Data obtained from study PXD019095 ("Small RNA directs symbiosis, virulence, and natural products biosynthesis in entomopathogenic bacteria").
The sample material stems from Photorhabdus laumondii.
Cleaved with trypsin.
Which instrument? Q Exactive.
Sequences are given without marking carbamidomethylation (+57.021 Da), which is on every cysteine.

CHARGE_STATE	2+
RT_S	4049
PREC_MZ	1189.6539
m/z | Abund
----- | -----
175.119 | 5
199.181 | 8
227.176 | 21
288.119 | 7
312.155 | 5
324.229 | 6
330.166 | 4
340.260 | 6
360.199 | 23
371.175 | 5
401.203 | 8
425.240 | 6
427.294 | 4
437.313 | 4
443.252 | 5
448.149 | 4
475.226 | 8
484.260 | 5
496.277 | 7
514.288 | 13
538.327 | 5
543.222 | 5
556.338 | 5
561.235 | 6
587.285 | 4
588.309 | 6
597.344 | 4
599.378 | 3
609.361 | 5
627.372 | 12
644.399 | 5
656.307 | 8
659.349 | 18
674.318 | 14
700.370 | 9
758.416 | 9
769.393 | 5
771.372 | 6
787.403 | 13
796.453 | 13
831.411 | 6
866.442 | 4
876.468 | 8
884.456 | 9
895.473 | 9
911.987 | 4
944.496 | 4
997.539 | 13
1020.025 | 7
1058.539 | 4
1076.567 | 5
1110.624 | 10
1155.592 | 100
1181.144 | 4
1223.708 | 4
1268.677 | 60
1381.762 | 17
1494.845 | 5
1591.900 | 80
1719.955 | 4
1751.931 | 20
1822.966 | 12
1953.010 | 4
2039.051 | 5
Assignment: LLISEACPLILPYHVALDNAR (confidence 0.99)
Modified residues: only the fixed ones
Molecular formula: C108H176N28O30S
Theoretical neutral mass: 2377.2828 Da
Precursor mass error: +4.4 ppm
Share of listed intensity explained: 86%
Cleavages seen: 18 of 20
Protein match: Adenylosuccinate synthetase 2 (purA2, Q7MAX9)
Protein positions: 98-118
Precursor neutral mass: 2377.293 Da
Residues the ladder does not order: N19-A20
Fragment matches: {"175.119": "y1", "199.181": "a2", "227.176": "b2", "288.119": "int(SEA)", "312.155": "int(ISE-H2O)", "324.229": "int(PLI)", "330.166": "int(ISE)", "340.260": "b3", "360.199": "y3", "371.175": "int(CPL)", "401.203": "int(ISEA)", "427.294": "b4", "437.313": "int(PLIL)", "443.252": "int(LISE)", "448.149": "int(SEAC)", "475.226": "y4", "484.260": "int(CPLI)", "538.327": "b5-H2O", "556.338": "b5", "588.309": "y5", "599.378": "a6", "609.361": "b6-H2O", "627.372": "b6", "659.349": "y6", "758.416": "y7", "769.393": "b7-H2O", "787.403": "b7", "796.453": "y14++", "866.442": "b8-H2O", "876.468": "y15++", "884.456": "b8", "895.473": "y8", "911.987": "y16++", "997.539": "b9", "1020.025": "y18++", "1058.539": "y9", "1076.567": "y19++", "1110.624": "b10", "1155.592": "y10", "1181.144": "precursor-NH3++", "1223.708": "b11", "1268.677": "y11", "1381.762": "y12", "1494.845": "y13", "1591.900": "y14", "1719.955": "b15", "1751.931": "y15", "1822.966": "y16", "2039.051": "y18"}